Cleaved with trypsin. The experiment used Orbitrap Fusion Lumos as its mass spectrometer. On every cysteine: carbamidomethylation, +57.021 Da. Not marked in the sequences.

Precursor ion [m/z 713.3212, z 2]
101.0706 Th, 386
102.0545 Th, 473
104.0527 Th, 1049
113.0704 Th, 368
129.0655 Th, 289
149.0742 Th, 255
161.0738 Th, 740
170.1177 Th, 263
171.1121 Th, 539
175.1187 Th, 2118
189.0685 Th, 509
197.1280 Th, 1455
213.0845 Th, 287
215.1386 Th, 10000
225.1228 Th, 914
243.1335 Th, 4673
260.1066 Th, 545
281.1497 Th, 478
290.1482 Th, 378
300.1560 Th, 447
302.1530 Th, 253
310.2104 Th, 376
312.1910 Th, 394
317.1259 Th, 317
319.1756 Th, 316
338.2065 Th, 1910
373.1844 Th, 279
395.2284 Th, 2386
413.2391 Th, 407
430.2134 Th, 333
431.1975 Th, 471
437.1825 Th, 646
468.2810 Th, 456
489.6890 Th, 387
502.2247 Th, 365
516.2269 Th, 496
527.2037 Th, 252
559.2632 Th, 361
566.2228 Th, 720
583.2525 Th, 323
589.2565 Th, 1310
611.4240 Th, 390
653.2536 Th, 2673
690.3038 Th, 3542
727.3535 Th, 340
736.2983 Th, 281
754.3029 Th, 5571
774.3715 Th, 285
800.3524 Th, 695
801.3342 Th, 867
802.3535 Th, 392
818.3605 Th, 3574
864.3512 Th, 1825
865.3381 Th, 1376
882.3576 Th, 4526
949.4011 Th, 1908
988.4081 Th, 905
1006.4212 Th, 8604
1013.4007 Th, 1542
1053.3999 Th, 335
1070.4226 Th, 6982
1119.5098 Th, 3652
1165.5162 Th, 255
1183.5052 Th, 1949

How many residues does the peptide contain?
Peptide length = 12 residues.

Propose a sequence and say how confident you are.
EILGMQTSEM[Oxidation]DR
Match probability: 99%

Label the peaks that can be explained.
* 101.07 = Q immonium
* 102.05 = a_1
* 104.05 = M immonium
* 161.07 = internal GM-CO
* 171.11 = internal LG
* 175.12 = y_1
* 189.07 = internal GM
* 215.14 = a_2
* 225.12 = b_2-H2O
* 243.13 = b_2
* 260.11 = internal MQ
* 290.15 = y_2
* 302.15 = internal LGM
* 317.13 = internal GMQ
* 338.21 = b_3-H2O
* 373.18 = y_3-CH4SO
* 395.23 = b_4-H2O
* 413.24 = b_4
* 430.21 = internal LGMQ
* 437.18 = y_3
* 502.22 = y_4-CH4SO
* 527.20 = y_9-NH3^2+
* 566.22 = y_4
* 583.25 = y_10-H2O^2+
* 589.26 = y_5-CH4SO
* 653.25 = y_5
* 690.30 = y_6-CH4SO
* 736.30 = y_6-H2O
* 754.30 = y_6
* 818.36 = y_7-CH4SO
* 864.35 = y_7-H2O
* 865.34 = y_7-NH3
* 882.36 = y_7
* 949.40 = y_8-CH4SO
* 1006.42 = y_9-CH4SO
* 1013.40 = y_8
* 1053.40 = y_9-NH3
* 1070.42 = y_9
* 1119.51 = y_10-CH4SO
* 1183.51 = y_10

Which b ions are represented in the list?
b2 and b4.

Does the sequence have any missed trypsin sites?
The peptide contains none.